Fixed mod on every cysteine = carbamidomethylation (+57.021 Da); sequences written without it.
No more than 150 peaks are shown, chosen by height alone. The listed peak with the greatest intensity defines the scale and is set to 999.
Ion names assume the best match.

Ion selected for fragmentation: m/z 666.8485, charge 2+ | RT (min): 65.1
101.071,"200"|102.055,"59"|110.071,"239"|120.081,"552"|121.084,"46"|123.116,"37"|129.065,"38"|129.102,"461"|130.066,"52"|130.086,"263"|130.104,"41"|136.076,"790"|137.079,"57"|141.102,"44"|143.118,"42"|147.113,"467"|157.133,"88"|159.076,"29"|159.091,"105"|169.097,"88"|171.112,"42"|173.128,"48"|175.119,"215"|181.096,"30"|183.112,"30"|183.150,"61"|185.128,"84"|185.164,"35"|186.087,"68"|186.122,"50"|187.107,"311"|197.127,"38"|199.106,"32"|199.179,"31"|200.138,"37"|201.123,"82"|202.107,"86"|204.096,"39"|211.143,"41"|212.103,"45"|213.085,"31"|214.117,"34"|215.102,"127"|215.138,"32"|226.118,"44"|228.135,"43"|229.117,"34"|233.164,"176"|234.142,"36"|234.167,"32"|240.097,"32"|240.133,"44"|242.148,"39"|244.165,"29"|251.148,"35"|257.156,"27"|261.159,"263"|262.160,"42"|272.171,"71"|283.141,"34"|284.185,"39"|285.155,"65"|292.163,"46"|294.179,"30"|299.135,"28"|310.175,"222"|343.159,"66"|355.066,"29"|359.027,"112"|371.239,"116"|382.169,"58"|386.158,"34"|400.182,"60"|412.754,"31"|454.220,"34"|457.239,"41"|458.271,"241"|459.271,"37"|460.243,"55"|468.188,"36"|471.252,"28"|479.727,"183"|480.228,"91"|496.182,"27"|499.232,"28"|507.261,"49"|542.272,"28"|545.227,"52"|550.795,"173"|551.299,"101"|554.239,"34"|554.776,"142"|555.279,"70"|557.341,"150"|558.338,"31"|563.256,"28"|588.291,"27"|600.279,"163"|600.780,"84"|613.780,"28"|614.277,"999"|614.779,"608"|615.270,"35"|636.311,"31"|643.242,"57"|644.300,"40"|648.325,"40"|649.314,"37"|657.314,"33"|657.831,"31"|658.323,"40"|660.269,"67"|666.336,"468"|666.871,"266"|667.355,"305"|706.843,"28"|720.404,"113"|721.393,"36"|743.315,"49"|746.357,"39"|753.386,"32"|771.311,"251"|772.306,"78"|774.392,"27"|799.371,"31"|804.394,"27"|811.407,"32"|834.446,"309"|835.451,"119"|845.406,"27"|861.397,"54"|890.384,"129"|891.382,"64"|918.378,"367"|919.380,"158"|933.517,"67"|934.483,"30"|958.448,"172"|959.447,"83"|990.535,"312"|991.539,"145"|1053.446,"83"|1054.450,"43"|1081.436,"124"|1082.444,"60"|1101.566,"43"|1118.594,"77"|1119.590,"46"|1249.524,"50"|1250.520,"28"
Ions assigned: 101.07 -> Q immonium | 136.08 -> Y immonium | 137.08 -> Y immonium M+1 | 175.12 -> y1 | 187.11 -> a2 | 215.10 -> b2 | 285.16 -> internal VQG | 343.16 -> b3 | 371.24 -> y3 | 382.17 -> b4-H2O | 400.18 -> b4 | 458.27 -> y4 | 459.27 -> y4 M+1 | 550.80 -> y10-H2O^2 | 551.30 -> y10-H2O^2 M+1 | 557.34 -> y5 | 720.40 -> y6 | 834.45 -> y7 | 835.45 -> y7 M+1 | 933.52 -> y8 | 990.54 -> y9 | 991.54 -> y9 M+1 | 1101.57 -> y10-NH3 | 1118.59 -> y10 | 1119.59 -> y10 M+1
Peptide call: N[Deamidated]VQGVNYVSPVR (confident)
Bond coverage: 9 of 11 | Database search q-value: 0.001 | Organism: Mus musculus | Order not shown by the fragments: N1-V2, P10-V11

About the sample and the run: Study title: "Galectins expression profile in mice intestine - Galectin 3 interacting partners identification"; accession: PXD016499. Sample: Mus musculus. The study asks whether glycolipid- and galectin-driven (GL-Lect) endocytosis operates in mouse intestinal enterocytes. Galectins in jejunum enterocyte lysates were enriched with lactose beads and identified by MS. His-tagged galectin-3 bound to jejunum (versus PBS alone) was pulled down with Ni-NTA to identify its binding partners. The sample: strain: C57BL/6; material: jejunum enterocytes. The protease here was trypsin. MS2 fragmentation method: HCD.